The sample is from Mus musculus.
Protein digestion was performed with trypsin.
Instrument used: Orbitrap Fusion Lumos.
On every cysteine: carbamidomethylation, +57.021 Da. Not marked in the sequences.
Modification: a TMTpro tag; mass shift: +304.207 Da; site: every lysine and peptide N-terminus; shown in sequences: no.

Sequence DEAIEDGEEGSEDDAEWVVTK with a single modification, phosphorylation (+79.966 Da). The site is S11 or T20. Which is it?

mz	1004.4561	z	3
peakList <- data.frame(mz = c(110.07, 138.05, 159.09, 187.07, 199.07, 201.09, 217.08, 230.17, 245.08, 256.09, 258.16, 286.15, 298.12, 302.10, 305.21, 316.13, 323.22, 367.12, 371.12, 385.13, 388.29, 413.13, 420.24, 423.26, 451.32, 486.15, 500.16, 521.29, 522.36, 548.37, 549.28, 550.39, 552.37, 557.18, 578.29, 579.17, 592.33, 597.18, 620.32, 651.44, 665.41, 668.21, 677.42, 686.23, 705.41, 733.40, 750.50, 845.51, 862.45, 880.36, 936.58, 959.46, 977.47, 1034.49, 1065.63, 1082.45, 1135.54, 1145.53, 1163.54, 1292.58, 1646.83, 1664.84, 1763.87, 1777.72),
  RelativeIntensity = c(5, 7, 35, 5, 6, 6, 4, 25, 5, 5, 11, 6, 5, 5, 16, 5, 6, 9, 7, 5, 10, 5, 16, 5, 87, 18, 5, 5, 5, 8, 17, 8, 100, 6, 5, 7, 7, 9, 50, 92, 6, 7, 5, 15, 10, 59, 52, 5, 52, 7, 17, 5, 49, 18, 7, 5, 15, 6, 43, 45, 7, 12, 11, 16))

It is on S11, making the peptide DEAIEDGEEGS(ph)EDDAEWVVTK. Ion evidence (y(2) at 552.37, y(3) at 651.44 and y(4) at 750.50) fits S11, not T20.

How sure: 99%
Fragment matches: {"159.09": "immonium W", "187.07": "GE internal", "201.09": "EA internal", "217.08": "ED-CO internal", "245.08": "ED internal", "258.16": "WV-CO internal", "286.15": "WV internal", "298.12": "EW-H2O internal", "302.10": "EDG internal", "305.21": "intact tag", "316.13": "EW internal", "420.24": "b(1)", "451.32": "y(1)", "521.29": "a(2)", "549.28": "b(2)", "552.37": "y(2)", "592.33": "a(3)", "620.32": "b(3)", "651.44": "y(3)", "705.41": "a(4)", "733.40": "b(4)", "750.50": "y(4)", "862.45": "b(5)", "936.58": "y(5)", "959.46": "b(6)-H2O", "977.47": "b(6)", "1034.49": "b(7)", "1065.63": "y(6)", "1135.54": "a(8)", "1145.53": "b(8)-H2O", "1163.54": "b(8)", "1292.58": "b(9)", "1777.72": "b(14)-H3PO4"}